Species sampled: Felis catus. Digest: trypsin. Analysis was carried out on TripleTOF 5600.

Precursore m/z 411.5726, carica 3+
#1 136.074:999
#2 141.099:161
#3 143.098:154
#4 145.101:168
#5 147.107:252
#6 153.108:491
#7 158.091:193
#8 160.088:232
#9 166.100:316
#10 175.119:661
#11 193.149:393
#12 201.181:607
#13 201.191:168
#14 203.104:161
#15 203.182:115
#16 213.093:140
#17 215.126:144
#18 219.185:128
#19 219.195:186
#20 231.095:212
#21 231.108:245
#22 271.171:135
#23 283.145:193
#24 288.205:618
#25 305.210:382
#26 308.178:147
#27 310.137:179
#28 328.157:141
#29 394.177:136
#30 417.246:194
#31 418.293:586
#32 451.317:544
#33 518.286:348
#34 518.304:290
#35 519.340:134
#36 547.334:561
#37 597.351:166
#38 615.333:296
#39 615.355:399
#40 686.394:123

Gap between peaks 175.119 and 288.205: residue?
Gap: 113.086 | Match: leucine or isoleucine (L/I) | Residue mass: 113.084

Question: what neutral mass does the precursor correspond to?
1231.696 Da = 3 × (m/z − 1.00728).

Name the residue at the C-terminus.
Arginine, symbol R.

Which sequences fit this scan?
(+304.21)-LEAPTEIR, probability 90%

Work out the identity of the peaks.
y1 175.119, y2 288.205, b1 418.293, b2 547.334, y5 615.355, y4 518.286, y3 417.246, y1-NH3 158.091, y5++ 308.178, a2 519.340, y6 686.394

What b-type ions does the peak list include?
b1 and b2.

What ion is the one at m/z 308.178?
The ion y5++ accounts for m/z 308.178: the last 5 residues (PTEIR), charge 2+.